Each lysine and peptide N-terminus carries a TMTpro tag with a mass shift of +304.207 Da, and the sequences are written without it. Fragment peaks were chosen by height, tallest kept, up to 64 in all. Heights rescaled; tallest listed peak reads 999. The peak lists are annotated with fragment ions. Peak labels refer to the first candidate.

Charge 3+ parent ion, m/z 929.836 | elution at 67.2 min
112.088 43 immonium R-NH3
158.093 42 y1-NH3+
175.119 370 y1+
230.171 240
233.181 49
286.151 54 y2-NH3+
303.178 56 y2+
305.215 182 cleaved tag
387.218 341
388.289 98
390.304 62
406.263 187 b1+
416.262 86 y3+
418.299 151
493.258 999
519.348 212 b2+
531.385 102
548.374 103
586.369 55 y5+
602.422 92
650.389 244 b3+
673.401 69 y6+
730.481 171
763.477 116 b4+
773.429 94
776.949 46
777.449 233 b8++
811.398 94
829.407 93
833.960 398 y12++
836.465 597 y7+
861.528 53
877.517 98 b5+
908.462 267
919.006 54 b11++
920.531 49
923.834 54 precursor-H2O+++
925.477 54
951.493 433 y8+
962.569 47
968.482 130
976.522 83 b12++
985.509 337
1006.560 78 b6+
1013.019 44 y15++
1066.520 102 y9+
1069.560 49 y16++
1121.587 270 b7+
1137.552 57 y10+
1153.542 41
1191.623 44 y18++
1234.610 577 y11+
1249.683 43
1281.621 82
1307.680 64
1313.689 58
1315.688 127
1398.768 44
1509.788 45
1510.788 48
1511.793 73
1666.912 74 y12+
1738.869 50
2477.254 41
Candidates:
- TLMLNEDKPADDYSAVLQR, 99%
Modifications: only the fixed ones
Monoisotopic mass: 2786.4770 Da
Share of listed intensity explained: 53%
Organism: Mus musculus
Precursor neutral mass: 2786.486 Da

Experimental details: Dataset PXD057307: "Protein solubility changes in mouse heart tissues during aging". The sample originates from Mus musculus. Tissue fractions run on short SDS gels, in-gel trypsin digestion, 18-plex TMT labeling, pooled, basic pH reverse phase fractionation, nano C18 90 min gradient, Q Exactive HF data-dependent acquisition with HCD. Cleaved with trypsin. How were the spectra acquired? On Q Exactive HF, using HCD.